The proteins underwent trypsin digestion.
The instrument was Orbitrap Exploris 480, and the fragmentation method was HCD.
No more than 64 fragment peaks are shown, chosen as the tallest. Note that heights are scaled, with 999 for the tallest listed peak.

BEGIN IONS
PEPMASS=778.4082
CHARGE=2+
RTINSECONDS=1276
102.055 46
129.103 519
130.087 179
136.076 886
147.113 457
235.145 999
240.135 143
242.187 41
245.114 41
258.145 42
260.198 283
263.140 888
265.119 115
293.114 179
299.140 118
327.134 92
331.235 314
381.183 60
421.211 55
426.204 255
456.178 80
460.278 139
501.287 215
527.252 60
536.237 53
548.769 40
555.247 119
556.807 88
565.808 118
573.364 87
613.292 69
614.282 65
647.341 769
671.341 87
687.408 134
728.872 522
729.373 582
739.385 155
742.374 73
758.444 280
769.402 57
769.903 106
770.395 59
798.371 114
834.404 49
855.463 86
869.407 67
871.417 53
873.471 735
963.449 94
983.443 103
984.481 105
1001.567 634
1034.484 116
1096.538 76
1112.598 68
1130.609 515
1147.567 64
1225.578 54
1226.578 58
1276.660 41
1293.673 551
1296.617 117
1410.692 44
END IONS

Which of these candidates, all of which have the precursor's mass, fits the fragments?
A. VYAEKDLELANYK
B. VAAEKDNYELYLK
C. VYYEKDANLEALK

VYYEKDANLEALK, labeled C. The counts of b and y ions that match are 5 for A, 4 for B and 26 for C.

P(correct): 99%
Identified fragments: 147.11 -> y1 | 260.20 -> y2 | 331.24 -> y3 | 460.28 -> y4 | 573.36 -> y5 | 687.41 -> y6 | 758.44 -> y7 | 873.47 -> y8 | 1001.57 -> y9 | 501.29 -> y9^2 | 1130.61 -> y10 | 565.81 -> y10^2 | 1293.67 -> y11 | 647.34 -> y11^2 | 728.87 -> y12^2 | 263.14 -> b2 | 426.20 -> b3 | 555.25 -> b4 | 798.37 -> b6 | 869.41 -> b7 | 983.44 -> b8 | 1096.54 -> b9 | 548.77 -> b9^2 | 1225.58 -> b10 | 613.29 -> b10^2 | 1296.62 -> b11 | 129.10 -> y1-H2O | 130.09 -> y1-NH3 | 242.19 -> y2-H2O | 855.46 -> y8-H2O | 1112.60 -> y10-H2O | 556.81 -> y10-H2O^2 | 235.15 -> a2 | 527.25 -> a4 | 769.40 -> prec-H2O^2 | 240.14 -> int. EK-H2O | 258.15 -> int. EK | 265.12 -> int. YE-CO | 293.11 -> int. YE | 299.14 -> int. YY-CO | 327.13 -> int. YY | 421.21 -> int. YEK | 456.18 -> int. YYE | 536.24 -> int. YEKD | 102.06 -> immonium E | 136.08 -> immonium Y | 729.37 -> y12^2+i | 1226.58 -> b10+i